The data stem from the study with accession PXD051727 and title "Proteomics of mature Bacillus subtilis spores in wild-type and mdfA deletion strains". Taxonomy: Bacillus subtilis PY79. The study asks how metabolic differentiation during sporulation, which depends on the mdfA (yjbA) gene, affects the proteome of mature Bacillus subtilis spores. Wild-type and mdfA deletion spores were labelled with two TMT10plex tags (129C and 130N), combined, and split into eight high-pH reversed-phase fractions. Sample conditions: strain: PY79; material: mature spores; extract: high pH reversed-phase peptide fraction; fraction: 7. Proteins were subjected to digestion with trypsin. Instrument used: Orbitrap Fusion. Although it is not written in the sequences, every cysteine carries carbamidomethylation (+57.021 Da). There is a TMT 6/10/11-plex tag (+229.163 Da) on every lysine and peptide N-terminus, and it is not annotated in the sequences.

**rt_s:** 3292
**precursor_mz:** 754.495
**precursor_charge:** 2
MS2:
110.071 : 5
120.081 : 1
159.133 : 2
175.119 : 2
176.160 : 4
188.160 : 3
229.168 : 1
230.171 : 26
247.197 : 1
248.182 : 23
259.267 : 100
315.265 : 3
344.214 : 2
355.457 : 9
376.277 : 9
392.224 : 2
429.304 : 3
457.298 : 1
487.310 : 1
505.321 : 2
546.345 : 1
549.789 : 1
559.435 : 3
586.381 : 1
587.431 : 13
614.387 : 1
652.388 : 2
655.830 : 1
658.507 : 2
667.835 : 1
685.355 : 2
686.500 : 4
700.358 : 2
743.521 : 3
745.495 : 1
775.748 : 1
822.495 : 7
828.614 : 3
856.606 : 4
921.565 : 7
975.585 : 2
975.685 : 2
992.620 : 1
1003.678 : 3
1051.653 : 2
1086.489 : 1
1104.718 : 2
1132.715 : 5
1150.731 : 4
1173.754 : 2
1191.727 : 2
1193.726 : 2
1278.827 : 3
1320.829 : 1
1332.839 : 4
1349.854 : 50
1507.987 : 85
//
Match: KVGLFEK, probability 0.99
Modified residues: only the fixed ones | Molecular formula: C63[13C]12H125N12[15N]3O16 | Calculated mass: 1506.9742 Da | Explained intensity: 43% | Organism: Bacillus subtilis | Precursor neutral mass: 1506.975 Da | Residues whose order the peaks leave open: none
Explained peaks: 376.277 y1; 505.321 y2; 652.388 y3; 822.495 y5; 921.565 y6; 587.431 b1; 686.500 b2; 743.521 b3; 856.606 b4; 1003.678 b5; 1132.715 b6; 487.310 y2-18; 559.435 a1; 658.507 a2; 828.614 a4; 975.685 a5; 1104.718 a6; 745.495 prec-18^2; 1507.987 prec; 120.081 imm F; 230.171 whole tag